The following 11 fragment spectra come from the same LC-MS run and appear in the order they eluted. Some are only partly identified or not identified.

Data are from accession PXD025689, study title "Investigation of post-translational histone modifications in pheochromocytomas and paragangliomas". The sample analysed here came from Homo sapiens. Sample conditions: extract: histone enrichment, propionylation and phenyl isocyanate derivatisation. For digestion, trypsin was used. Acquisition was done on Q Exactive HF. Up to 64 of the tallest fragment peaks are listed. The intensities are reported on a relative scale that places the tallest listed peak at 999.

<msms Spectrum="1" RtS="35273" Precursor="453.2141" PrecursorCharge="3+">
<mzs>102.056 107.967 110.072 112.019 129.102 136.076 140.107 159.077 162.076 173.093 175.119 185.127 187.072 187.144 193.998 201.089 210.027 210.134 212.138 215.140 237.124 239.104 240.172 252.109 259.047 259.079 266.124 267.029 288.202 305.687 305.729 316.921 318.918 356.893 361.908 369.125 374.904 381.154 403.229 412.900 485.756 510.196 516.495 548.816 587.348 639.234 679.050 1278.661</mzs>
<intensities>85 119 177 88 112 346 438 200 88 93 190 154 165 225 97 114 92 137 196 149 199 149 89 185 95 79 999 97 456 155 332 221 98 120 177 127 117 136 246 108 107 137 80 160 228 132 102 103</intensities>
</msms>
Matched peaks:
102.056 immonium E
110.072 immonium H
175.119 y1
252.109 b2
288.202 y2
381.154 b3
403.229 y3
510.196 b4
587.348 y4
639.234 b5
Top hit: NHEEEMK(+56.03)DLR with an M+1 precursor (90%)
Modifications: propionylation on K7 | Calculated monoisotopic mass: 1355.6140 Da | Matched intensity: 23% | Source protein: Keratin, type I cytoskeletal 10 (KRT10, P13645) | Position in protein: 286-295 | Taxon: Homo sapiens

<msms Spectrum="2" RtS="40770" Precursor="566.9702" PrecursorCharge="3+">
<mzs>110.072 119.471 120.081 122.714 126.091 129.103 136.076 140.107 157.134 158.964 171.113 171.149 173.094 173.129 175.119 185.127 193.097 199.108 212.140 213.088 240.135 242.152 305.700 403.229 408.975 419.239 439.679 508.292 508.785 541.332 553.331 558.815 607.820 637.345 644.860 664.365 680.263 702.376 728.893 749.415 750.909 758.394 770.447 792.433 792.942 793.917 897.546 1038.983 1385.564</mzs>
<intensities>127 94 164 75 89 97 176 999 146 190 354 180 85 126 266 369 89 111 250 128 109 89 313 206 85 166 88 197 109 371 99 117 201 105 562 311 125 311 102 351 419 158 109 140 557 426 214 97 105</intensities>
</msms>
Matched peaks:
120.081 immonium F
171.113 a2
175.119 y1
199.108 b2
508.292 y8^2
558.815 y9^2
644.860 y11^2
702.376 y12^2
750.909 y13^2
Top hit: PTPDATTPQAK(+56.03)GFRR (30%)

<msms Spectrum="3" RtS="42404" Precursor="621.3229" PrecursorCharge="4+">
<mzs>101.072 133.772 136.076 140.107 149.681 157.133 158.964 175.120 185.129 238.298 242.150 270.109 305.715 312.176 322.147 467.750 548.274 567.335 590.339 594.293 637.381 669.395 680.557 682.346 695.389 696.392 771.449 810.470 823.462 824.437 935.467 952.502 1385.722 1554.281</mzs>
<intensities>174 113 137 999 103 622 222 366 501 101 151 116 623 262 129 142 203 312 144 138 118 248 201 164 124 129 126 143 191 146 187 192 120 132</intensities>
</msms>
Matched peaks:
101.072 immonium Q
157.133 a2
175.120 y1
185.129 b2
242.150 int LQ
270.109 int GDP
312.176 y2
467.750 y7-H2O^2
567.335 y4
682.346 y12^2
696.392 y5
810.470 b7
824.437 y6
935.467 y7-NH3
952.502 y7
Top hit: LAELQAK(+56.03)HGDPGDAAQQEAK(+56.03)HR (35%)

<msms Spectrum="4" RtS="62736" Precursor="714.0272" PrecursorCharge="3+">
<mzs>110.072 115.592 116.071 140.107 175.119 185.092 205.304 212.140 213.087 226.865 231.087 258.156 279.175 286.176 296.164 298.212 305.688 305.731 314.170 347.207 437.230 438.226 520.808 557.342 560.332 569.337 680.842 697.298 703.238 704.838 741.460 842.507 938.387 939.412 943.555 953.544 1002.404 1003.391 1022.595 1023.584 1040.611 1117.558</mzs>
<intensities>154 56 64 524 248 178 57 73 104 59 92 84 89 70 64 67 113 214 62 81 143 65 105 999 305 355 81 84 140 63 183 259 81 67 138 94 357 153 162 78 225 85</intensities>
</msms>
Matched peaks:
110.072 immonium H
175.119 y1
185.092 int DP-CO
213.087 int DP
279.175 y5^2
286.176 int TK(+56.03)
296.164 int PPT
347.207 y3
437.230 b3
520.808 y9^2
557.342 y5
560.332 y10-H2O^2
569.337 y10^2
741.460 y6
842.507 y7
943.555 y8
1002.404 b8
1022.595 y9-H2O
1023.584 y9-NH3
1040.611 y9
Top hit: WLHSM(+15.99)TDDPPTTK(+56.03)PLTAR with an M+1 precursor (90%)
Modifications: oxidation on M5 and propionylation on K13 | Calculated monoisotopic mass: 2138.0466 Da | Matched intensity: 64% | Source protein: NADH dehydrogenase [ubiquinone] 1 alpha subcomplex subunit 12 (NDUFA12, Q9UI09) | Position in protein: 89-106 | Taxon: Homo sapiens

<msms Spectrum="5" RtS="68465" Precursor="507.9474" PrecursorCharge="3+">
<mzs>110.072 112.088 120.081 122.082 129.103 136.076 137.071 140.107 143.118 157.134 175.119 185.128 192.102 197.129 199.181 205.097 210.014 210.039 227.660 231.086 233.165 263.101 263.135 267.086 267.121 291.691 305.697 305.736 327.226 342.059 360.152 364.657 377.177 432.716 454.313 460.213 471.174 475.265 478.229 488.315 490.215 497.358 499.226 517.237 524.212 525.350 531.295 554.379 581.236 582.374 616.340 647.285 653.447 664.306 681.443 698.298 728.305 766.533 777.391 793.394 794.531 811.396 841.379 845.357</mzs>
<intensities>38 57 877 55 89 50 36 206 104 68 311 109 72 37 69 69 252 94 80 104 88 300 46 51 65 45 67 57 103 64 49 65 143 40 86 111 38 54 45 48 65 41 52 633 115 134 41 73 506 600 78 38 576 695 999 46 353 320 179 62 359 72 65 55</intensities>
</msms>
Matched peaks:
112.088 immonium R-NH3
120.081 immonium F
175.119 y1
205.097 int FG
227.660 b3^2
291.691 b5^2
360.152 y3-NH3
364.657 y6^2
377.177 y3
454.313 b3
460.213 y4-CH4SO
497.358 a4
517.237 y5-CH4SO
524.212 y4
525.350 b4
554.379 a5
581.236 y5
582.374 b5
653.447 a6
664.306 y6-CH4SO
681.443 b6
728.305 y6
766.533 a7
777.391 y7-CH4SO
794.531 b7
841.379 y7
Top hit: RLK(+56.03)AGVLFGM(+15.99)SDR (90%)
Modifications: propionylation on K3 and oxidation on M10 | Calculated monoisotopic mass: 1520.8133 Da | Matched intensity: 72% | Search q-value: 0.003 | Source protein: Dopamine beta-hydroxylase (DBH, P09172) | Position in protein: 80-92 | Taxon: Homo sapiens

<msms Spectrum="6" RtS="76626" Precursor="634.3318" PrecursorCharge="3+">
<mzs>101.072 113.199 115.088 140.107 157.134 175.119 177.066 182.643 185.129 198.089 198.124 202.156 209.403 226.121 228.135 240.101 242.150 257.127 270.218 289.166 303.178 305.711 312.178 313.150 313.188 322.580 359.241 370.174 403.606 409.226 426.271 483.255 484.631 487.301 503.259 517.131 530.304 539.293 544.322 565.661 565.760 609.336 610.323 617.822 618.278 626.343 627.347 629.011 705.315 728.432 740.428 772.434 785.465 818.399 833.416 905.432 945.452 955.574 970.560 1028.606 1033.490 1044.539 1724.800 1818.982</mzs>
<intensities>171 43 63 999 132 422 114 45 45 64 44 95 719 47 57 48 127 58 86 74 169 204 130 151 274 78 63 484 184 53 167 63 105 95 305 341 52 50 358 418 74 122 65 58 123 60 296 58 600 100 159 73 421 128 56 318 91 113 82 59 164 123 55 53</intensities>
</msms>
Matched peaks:
101.072 immonium Q
157.134 a1
175.119 y1
303.178 y2
313.188 b2
426.271 b3
503.259 y4
609.336 b5-H2O
610.323 b5-NH3
618.278 y5
627.347 b5
705.315 y6
740.428 b6
818.399 y7
905.432 y8
1033.490 y9
Top hit: K(+56.03)QISNLQQSISDAEQR (75%) or (+56.03)-KQISNLQQSISDAEQR (15%)
Positional isomers that this scan does not fully resolve.
Source protein: Keratin, type II cytoskeletal 1 (KRT1, P04264) | Position in protein: 417-432 | Taxon: Homo sapiens

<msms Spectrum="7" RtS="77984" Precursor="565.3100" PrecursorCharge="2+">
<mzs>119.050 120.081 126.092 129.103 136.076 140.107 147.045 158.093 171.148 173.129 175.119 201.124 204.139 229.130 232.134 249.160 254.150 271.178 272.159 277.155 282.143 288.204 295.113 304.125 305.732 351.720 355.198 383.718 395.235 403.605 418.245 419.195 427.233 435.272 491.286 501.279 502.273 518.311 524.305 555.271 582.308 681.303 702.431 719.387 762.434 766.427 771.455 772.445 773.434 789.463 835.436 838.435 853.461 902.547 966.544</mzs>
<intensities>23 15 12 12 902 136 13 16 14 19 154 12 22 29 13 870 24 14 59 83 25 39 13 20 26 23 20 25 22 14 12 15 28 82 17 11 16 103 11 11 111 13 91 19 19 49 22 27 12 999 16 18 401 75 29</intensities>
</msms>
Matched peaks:
120.081 immonium F
136.076 immonium Y
158.093 y1-NH3
173.129 int IS-CO
175.119 y1
201.124 int IS
249.160 a2
254.150 int SK(+56.03)-H2O
271.178 y2-NH3
272.159 int SK(+56.03)
277.155 b2
288.204 y2
295.113 int M(+15.99)F
351.720 y5-CH4SO^2
383.718 y5^2
395.235 y6-CH4SO^2
418.245 y3-NH3
419.195 int SK(+56.03)M(+15.99)
427.233 y6^2
435.272 y3
518.311 y4-CH4SO
582.308 y4
702.431 y5-CH4SO
766.427 y5
789.463 y6-CH4SO
853.461 y6
902.547 y7-CH4SO
966.544 y7
Top hit: YISK(+56.03)M(+15.99)FLR (90%)
Modifications: propionylation on K4 and oxidation on M5 | Calculated monoisotopic mass: 1128.6002 Da | Matched intensity: 88% | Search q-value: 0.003 | Source protein: Small nuclear ribonucleoprotein Sm D2 (SNRPD2, P62316) | Position in protein: 95-102 | Taxon: Homo sapiens

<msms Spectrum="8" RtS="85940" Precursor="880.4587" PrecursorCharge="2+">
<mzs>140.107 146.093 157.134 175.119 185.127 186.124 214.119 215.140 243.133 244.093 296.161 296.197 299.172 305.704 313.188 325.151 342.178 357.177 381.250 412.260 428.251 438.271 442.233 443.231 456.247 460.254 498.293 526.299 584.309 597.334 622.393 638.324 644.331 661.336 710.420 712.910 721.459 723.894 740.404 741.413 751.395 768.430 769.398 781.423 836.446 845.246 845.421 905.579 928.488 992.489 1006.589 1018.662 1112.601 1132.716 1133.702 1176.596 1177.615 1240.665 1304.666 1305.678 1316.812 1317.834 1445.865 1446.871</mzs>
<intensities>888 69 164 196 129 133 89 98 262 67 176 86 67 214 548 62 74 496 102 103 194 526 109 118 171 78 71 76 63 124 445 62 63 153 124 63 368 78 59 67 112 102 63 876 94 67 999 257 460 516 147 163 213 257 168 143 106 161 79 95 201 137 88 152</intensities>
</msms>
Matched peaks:
175.119 y1
215.140 a2
243.133 b2
342.178 int NVQ
357.177 b3
428.251 a4
456.247 b4
460.254 int QK(+56.03)F
526.299 int NVQK(+56.03)
584.309 b5
597.334 y5-CH4SO
644.331 y10-NH3^2
661.336 y5
751.395 b6-NH3
768.430 b6
781.423 y7-CH4SO
845.421 y7
928.488 y8-CH4SO
992.489 y8
1176.596 y9
1240.665 y10-CH4SO
1304.666 y10
1305.678 y10+i
Top hit: LENVQK(+56.03)FPSPEM(+15.99)IR (75%) or LENVQK(+56.03)FPSP(+15.99)EMIR (15%)
Positional isomers that this scan does not fully resolve.
Source protein: Secretogranin-2 (SCG2, P13521) | Position in protein: 44-57 | Taxon: Homo sapiens

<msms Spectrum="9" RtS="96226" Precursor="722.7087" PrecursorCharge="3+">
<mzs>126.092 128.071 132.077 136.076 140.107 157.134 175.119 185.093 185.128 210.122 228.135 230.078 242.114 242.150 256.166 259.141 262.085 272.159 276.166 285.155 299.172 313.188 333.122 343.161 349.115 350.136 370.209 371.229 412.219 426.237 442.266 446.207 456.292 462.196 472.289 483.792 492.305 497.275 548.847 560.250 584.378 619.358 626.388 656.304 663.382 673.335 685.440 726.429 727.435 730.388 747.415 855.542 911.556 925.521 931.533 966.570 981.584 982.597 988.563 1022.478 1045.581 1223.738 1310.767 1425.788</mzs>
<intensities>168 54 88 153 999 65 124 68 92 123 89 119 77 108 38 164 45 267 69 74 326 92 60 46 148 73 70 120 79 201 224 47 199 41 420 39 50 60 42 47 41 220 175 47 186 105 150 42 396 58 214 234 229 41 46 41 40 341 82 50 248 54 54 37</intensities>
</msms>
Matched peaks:
136.076 immonium Y
175.119 y1
210.122 b2-H2O
228.135 b2
259.141 y2-NH3
276.166 y2
299.172 int GGK(+56.03)
333.122 int NM(+15.99)A
343.161 int ADVG
350.136 int YAD
370.209 int GK(+56.03)Q
446.207 int NM(+15.99)AL
472.289 y4
560.250 b5
619.358 y5
656.304 b6-NH3
673.335 b6
730.388 y6-NH3
747.415 y6
931.533 y7
988.563 y8
1045.581 y9
Top hit: VQNM(+15.99)ALYADVGGK(+56.03)QFPVTR (90%)
Modifications: oxidation on M4 and propionylation on K13 | Calculated monoisotopic mass: 2165.0939 Da | Matched intensity: 33% | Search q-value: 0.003 | Source protein: Translocon-associated protein subunit delta (SSR4, P51571) | Position in protein: 61-79 | Taxon: Homo sapiens

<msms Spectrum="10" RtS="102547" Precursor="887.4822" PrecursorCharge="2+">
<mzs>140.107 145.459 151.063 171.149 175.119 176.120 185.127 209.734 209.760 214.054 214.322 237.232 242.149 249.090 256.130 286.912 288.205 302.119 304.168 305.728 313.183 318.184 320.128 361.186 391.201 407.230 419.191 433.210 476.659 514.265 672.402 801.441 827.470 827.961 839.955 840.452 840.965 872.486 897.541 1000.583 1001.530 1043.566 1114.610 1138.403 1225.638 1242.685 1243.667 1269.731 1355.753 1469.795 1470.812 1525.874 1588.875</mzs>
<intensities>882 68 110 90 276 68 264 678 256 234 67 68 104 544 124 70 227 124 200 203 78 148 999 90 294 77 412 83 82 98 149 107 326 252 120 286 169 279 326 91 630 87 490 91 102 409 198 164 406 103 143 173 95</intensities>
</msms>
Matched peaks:
175.119 y1
242.149 int LQ
249.090 b2
256.130 b3-CH4SO
288.205 y2
302.119 b3-H2O
320.128 b3
391.201 a4
419.191 b4
514.265 b5-H2O
672.402 y5
801.441 y6
827.961 y14-H2O^2
872.486 y7
1001.530 y8
1114.610 y9
1225.638 y10-NH3
1242.685 y10
1355.753 y11
1525.874 y13
Top hit: TM(+15.99)AVLQIEAEK(+56.03)AELR (90%)
Modifications: oxidation on M2 and propionylation on K11 | Calculated monoisotopic mass: 1772.9342 Da | Matched intensity: 51% | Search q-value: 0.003 | Source protein: NADH dehydrogenase [ubiquinone] 1 beta subcomplex subunit 5, mitochondrial (NDUFB5, O43674) | Position in protein: 136-150 | Taxon: Homo sapiens

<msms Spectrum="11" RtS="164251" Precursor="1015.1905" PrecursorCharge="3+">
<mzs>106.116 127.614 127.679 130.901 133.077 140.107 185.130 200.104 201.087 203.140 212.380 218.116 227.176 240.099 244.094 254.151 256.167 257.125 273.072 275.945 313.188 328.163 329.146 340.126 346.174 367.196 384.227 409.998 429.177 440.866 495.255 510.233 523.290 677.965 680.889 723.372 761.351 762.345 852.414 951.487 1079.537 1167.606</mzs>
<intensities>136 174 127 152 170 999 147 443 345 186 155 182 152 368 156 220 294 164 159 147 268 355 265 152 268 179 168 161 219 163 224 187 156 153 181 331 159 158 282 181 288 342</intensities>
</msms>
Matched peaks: no ion series assigned
Top hit: unassigned